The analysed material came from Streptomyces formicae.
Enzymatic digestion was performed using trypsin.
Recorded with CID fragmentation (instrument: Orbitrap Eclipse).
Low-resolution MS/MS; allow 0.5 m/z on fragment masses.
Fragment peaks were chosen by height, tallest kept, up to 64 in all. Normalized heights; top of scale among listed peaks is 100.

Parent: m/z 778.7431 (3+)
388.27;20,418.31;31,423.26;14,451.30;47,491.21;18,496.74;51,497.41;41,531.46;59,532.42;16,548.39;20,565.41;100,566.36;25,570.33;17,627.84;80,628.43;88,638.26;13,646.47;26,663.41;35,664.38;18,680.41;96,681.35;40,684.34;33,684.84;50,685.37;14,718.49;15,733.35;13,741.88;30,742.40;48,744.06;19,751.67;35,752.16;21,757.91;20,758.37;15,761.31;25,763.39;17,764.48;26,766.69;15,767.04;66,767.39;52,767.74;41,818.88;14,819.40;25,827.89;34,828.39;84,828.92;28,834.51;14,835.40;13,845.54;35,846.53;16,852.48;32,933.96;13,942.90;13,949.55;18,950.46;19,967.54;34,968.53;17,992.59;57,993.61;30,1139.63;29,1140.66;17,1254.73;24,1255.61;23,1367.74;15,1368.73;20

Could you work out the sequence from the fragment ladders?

For the precursor at m/z 778.7431 in charge state 3+, the neutral mass is 2333.207 Da.

Here is the y series, read from the C-terminus and starting from water plus a proton (19.018):
y1 451.30: +432.28 = K(+304.21)
y2 565.41: +114.11 = N
y3 680.41: +115.00 = D
y5 852.48: +172.07 = a gap, perhaps A + T, or D + G
y6 967.54: +115.06 = D
The gap from the last y ion to the whole peptide (MH+) is 1366.67, which corresponds to a gap (residues unknown)

b ladder (N-terminus first), start = proton (1.007):
b1 418.31: +417.30 = L/I with the terminal +304.21
b2 531.46: +113.15 = L/I
b3 646.47: +115.01 = D
b5 845.54: +199.07 = a gap, perhaps A + Q
b6 992.59: +147.05 = a mass that would fit F, or M(+15.99)
b7 1139.63: +147.04 = F
b8 1254.73: +115.10 = D
b9 1367.74: +113.01 = L/I

Sequence with mass gaps: (+304.21)-LLD<gap 199.07><gap 147.05>FDLD<gap 172.07>DNK(+304.21). I and L are not distinguished.

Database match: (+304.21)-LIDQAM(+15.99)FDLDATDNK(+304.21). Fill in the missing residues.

- QA: calculated 199.096, observed 199.07
- M(+15.99): calculated 147.035, observed 147.05
- AT: calculated 172.085, observed 172.07
Its calculated mass is 2333.207 Da, and the precursor gives 2333.207.

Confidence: confident, 99%
Identified fragments: {"y_1 +K(+304.21)": 451.30, "y_2 +N": 565.41, "y_3 +D": 680.41, "y_5 +AT": 852.48, "y_6 +D": 967.54, "b_1 +(+304.21)-L": 418.31, "b_2 +I": 531.46, "b_3 +D": 646.47, "b_5 +QA": 845.54, "b_6 +M(+15.99)": 992.59, "b_7 +F": 1139.63, "b_7^2": 570.33, "b_8 +D": 1254.73, "b_8^2": 627.84, "b_9 +L": 1367.74, "b_9^2": 684.84, "b_10^2 +D": 741.88, "b_12^2 +AT": 828.39, "y_2-NH3": 548.39, "y_4-H2O": 763.39, "y_4-NH3": 764.48, "y_5-H2O": 834.51, "y_6-H2O": 949.55, "b_2 M+1": 532.42, "y_2 M+1": 566.36, "y_3 M+1": 681.35, "b_5 M+1": 846.53, "y_6 M+1": 968.53, "b_6 M+1": 993.61, "b_7 M+1": 1140.66, "b_8 M+1": 1255.61}